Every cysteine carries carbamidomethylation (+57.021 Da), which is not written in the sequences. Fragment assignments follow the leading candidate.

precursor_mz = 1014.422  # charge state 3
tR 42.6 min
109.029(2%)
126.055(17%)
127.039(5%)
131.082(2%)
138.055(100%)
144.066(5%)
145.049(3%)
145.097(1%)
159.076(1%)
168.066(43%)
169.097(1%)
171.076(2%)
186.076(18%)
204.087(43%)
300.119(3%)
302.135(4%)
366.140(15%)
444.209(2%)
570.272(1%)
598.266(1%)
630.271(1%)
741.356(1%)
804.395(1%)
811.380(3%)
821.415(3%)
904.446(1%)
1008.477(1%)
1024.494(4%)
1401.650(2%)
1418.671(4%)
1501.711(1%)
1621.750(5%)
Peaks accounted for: none
ID: no reliable match
Measured neutral mass: 3040.244 Da

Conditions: This sample is of Mus musculus origin. Recorded for this sample: material: spleen. Digestion of the proteins employed trypsin. Acquisition instrument: LTQ Orbitrap Velos.